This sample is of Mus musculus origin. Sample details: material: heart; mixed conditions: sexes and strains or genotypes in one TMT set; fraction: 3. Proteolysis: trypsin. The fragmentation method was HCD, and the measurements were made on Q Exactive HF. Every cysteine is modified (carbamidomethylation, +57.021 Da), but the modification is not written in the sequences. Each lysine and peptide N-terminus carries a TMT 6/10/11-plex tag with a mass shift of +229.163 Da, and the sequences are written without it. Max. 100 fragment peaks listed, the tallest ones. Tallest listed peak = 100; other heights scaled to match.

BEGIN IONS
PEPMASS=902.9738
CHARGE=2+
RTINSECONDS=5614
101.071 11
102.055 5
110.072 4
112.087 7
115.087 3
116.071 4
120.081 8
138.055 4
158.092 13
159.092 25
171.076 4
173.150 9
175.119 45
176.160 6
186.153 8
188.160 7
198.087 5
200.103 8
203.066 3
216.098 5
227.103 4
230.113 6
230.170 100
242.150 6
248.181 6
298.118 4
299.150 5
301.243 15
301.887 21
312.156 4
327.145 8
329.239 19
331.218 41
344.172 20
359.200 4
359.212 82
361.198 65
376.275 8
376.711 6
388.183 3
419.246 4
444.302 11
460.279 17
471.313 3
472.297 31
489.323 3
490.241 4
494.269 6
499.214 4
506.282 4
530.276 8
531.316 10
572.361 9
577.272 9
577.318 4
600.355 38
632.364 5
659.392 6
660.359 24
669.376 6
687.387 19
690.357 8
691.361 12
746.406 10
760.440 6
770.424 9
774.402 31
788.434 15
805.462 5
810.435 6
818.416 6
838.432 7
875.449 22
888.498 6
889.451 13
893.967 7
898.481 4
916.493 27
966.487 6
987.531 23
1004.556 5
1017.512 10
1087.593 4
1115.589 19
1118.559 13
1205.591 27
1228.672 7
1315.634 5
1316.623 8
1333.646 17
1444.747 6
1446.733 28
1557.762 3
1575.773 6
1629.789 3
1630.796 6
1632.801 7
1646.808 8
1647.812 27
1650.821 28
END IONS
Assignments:
ion	m/z
imm. Q	101.071
imm. E	102.055
imm. R-NH3	112.087
y1-NH3	158.092
imm. W	159.092
y1	175.119
internal QS-H2O	198.087
internal QA	200.103
internal QS	216.098
internal TQ	230.113
cleaved tag	230.170
internal LQ	242.150
a1	331.218
y2-NH3	344.172
b1	359.212
y2	361.198
internal STQA	388.183
a2	444.302
b2	472.297
y3	490.241
a3	572.361
y4	577.272
b3	600.355
a4	659.392
b4-H2O	669.376
b4	687.387
y5	690.357
a5	760.440
b5-H2O	770.424
b5	788.434
y6	818.416
a6	888.498
y7	889.451
prec-H2O++	893.967
b6-H2O	898.481
b6	916.493
b7	987.531
y8	1017.512
a8	1087.593
b8	1115.589
y9	1118.559
y10	1205.591
b9	1228.672
y11-H2O	1315.634
y11-NH3	1316.623
y11	1333.646
b11	1444.747
y12	1446.733
Best hit: ELQSTQAQLSEWR
Certainty: almost certain
Molecular formula: C75[13C]4H126N21[15N]O26
Calculated monoisotopic mass: 1803.9318 Da
Precursor mass error: +0.7 ppm
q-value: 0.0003
Protein match: Myosin-14 (Myh14, Q6URW6)
Protein positions: 1386-1398
Taxon: Mus musculus
Measured neutral mass: 1803.933 Da
Order taken from the database: none